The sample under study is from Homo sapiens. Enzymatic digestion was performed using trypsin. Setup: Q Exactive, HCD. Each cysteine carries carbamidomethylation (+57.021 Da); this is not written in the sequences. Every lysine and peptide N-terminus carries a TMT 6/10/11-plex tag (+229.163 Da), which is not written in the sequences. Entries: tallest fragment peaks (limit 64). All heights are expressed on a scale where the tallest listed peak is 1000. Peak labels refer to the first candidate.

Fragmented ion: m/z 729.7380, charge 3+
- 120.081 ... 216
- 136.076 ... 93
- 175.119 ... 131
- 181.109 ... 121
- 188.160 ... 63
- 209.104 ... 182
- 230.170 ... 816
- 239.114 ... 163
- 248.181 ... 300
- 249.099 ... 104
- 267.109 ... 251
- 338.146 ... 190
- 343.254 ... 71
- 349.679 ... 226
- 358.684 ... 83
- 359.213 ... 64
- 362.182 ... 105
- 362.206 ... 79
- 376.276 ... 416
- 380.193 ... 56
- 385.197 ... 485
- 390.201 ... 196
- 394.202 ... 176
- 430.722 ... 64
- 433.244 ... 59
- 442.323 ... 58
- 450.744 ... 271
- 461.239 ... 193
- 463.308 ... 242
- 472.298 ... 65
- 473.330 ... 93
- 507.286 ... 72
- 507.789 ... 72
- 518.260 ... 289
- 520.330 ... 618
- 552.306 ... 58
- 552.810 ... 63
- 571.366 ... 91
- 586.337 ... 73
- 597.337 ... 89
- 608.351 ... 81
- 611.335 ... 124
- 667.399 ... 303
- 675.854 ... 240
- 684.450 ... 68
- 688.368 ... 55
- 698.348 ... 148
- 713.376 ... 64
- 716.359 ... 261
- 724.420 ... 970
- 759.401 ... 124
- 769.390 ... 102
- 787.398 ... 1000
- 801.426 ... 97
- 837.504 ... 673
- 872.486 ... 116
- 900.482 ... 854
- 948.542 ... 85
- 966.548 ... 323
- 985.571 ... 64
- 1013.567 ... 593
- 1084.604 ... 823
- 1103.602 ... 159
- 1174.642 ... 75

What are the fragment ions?
376.276 y1
463.308 y2
520.330 y3
667.399 y4
724.420 y5
837.504 y6
966.548 y7
1103.602 y8
552.306 y8++
1174.642 y9
390.201 b1
461.239 b2
518.260 b3
716.359 b5
787.398 b6
900.482 b7
1013.567 b8
1084.604 b9
611.335 b10++
675.854 b11++
948.542 y7-H2O
698.348 b5-H2O
769.390 b6-H2O
362.206 a1
433.244 a2
688.368 a5
759.401 a6
872.486 a7
985.571 a8
181.109 internal-AH-CO
209.104 internal-AH
239.114 internal-HE-CO
249.099 internal-HE-H2O
267.109 internal-HE
338.146 internal-AHE
362.182 internal-HEI-H2O
380.193 internal-HEI
120.081 immonium F
230.170 cleaved tag
552.810 y8++ iso1

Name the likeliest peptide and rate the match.
CAGPTALLAHEIGFGSK 99%

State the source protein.
Parkinson disease protein 7 (PARK7, Q99497), residues 106 to 122.